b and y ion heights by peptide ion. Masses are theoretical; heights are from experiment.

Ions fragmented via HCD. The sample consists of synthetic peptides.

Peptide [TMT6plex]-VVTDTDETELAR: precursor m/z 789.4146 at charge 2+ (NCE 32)
175.12; 55 y1
246.16; 7 y2
329.24; 100 b1
359.24; 32 y3
428.31; 51 b2
488.28; 4 y4
529.35; 14 b3
589.33; 30 y5
644.38; 66 b4
718.37; 69 y6
745.43; 12 b5
833.40; 6 y7
860.46; 53 b6
934.45; 57 y8
989.50; 23 b7
1049.47; 13 y9
1090.55; 9 b8
1150.52; 33 y10
1219.59; 25 b9
1249.59; 53 y11
1332.67; 9 b10
1403.71; 12 b11

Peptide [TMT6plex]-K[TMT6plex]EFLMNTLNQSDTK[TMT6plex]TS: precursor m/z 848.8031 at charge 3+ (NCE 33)
207.10; 2 y2
294.22; 2 b1(2+)
358.74; 14 b2(2+)
432.27; 20 b3(2+)
488.82; 30 b4(2+)
498.26; 2 y7(2+)
554.34; 34 b5(2+)
564.36; 11 y3
587.43; 5 b1
611.36; 64 b6(2+)
661.88; 100 b7(2+)
665.40; 32 y4
716.47; 4 b2
718.42; 34 b8(2+)
775.44; 39 b9(2+)
780.43; 31 y5
863.54; 6 b3
867.46; 49 y6
882.99; 3 b11(2+)
940.50; 5 b12(2+)
976.62; 10 b4
979.49; 4 y15(2+)
995.52; 16 y7
1107.66; 6 b5
1109.56; 39 y8
1221.71; 10 b6
1222.65; 13 y9
1322.75; 5 b7
1435.84; 3 b8
1437.74; 4 y11
1549.88; 2 b9

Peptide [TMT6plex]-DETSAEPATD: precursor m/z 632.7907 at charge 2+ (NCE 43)
134.04; 10 y1
235.09; 60 y2
306.13; 5 y3
345.20; 35 b1
403.18; 15 y4
474.24; 41 b2
575.29; 41 b3
662.32; 100 b4
733.36; 84 b5
862.40; 88 b6
959.45; 6 b7
1030.49; 2 b8

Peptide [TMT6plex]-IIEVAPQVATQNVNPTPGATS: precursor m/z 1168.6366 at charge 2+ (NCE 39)
207.10; 3 y2
335.16; 1 y4
343.25; 19 b1
432.21; 83 y5
456.34; 15 b2
533.26; 4 y6
585.38; 52 b3
630.31; 8 y7
684.45; 57 b4
744.35; 3 y8
755.49; 100 b5
852.54; 2 b6
980.60; 21 b7
1079.67; 16 b8
1150.70; 12 b9
1251.75; 4 b10
1379.81; 3 b11
1493.85; 4 b12
1706.96; 2 b14

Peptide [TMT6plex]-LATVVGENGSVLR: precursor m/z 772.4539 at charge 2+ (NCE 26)
175.12; 40 y1
288.20; 4 y2
343.25; 81 b1
387.27; 5 y3
414.29; 50 b2
515.34; 38 b3
614.41; 60 b4
645.37; 40 y6
713.48; 56 b5
770.50; 12 b6
774.41; 8 y7
831.43; 56 y8
899.54; 42 b7
930.50; 65 y9
1013.58; 6 b8
1029.57; 31 y10
1070.60; 7 b9
1130.62; 53 y11
1157.64; 7 b10
1201.65; 100 y12
1256.70; 14 b11
1369.79; 29 b12

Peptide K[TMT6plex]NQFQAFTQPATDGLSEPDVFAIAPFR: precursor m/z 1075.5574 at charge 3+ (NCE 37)
175.12; 25 y1
236.66; 4 b2(2+)
300.69; 14 b3(2+)
374.22; 15 b4(2+)
419.24; 56 y3
438.25; 8 b5(2+)
472.31; 45 b2
473.77; 31 b6(2+)
490.28; 80 y4
547.30; 7 b7(2+)
597.83; 9 b8(2+)
600.37; 61 b3
603.36; 16 y5
674.40; 19 y6
747.44; 44 b4
821.47; 24 y7
875.49; 55 b5
920.54; 66 y8
946.53; 49 b6
1035.56; 5 y9
1093.60; 31 b7
1132.61; 100 y10
1194.65; 19 b8
1261.66; 15 y11
1322.71; 31 b9
1348.69; 38 y12
1461.77; 9 y13
1518.80; 17 y14
1902.96; 9 y18

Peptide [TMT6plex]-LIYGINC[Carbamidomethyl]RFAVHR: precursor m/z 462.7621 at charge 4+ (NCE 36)
156.59; 1 y2(2+)
175.12; 49 y1
312.18; 13 y2
343.25; 97 b1
393.23; 4 y6(2+)
411.25; 7 y3
456.34; 100 b2
473.25; 11 y7(2+)
482.28; 8 y4
530.27; 69 y8(2+)
586.81; 16 y9(2+)
615.32; 77 y10(2+)
619.40; 16 b3
629.35; 12 y5
676.42; 49 b4
696.85; 20 y11(2+)

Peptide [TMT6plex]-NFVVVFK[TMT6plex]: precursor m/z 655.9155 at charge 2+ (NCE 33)
344.21; 65 b1
376.28; 50 y1
491.28; 77 b2
523.34; 78 y2
590.35; 100 b3
622.41; 83 y3
689.42; 87 b4
721.48; 96 y4
788.49; 56 b5
820.55; 44 y5
935.56; 16 b6
967.62; 27 y6

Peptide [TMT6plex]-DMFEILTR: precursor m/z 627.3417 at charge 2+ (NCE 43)
175.12; 62 y1
276.17; 10 y2
345.20; 39 b1
389.25; 7 y3
476.24; 27 b2
502.33; 26 y4
623.31; 38 b3
631.38; 5 y5
752.35; 100 b4
778.45; 7 y6
865.43; 28 b5
909.49; 29 y7
978.52; 3 b6

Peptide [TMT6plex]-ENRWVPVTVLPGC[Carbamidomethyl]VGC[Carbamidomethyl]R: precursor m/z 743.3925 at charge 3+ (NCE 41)
175.12; 49 y1
315.18; 63 b3(2+)
359.21; 13 b1
392.17; 14 y3
403.18; 8 y7(2+)
408.22; 20 b4(2+)
457.76; 17 b5(2+)
491.24; 9 y4
506.28; 42 b6(2+)
555.82; 24 b7(2+)
606.34; 50 b8(2+)
629.36; 15 b3
655.87; 17 b9(2+)
708.29; 23 y6
805.34; 100 y7
914.50; 12 b5
918.43; 10 y8
1211.67; 8 b8
1314.67; 7 y12

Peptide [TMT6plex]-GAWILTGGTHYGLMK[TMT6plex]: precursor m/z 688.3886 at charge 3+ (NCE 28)
358.23; 2 b2
376.28; 26 y1
489.28; 35 y6(2+)
507.32; 31 y2
539.80; 5 y7(2+)
544.31; 7 b3
568.31; 6 y8(2+)
596.82; 10 y9(2+)
612.34; 85 b10(2+)
620.40; 16 y3
647.34; 12 y10(2+)
657.39; 15 b4
677.42; 100 y4
693.87; 62 b11(2+)
703.89; 6 y11(2+)
722.38; 30 b12(2+)
770.48; 15 b5
778.92; 29 b13(2+)
840.49; 60 y5
844.45; 7 b14(2+)
853.47; 3 y13(2+)
871.52; 8 b6
928.55; 6 b7
977.54; 6 y6
985.57; 5 b8
1086.61; 26 b9
1192.63; 4 y9
1293.68; 3 y10

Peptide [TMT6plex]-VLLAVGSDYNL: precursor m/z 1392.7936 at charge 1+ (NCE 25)
329.24; 13 b1
442.32; 19 b2
555.41; 41 b3
626.44; 57 b4
725.51; 100 b5
767.36; 6 y7
782.53; 31 b6
869.57; 17 b7
951.48; 4 y9
984.59; 54 b8
1064.56; 9 y10
1147.66; 26 b9
1261.70; 33 b10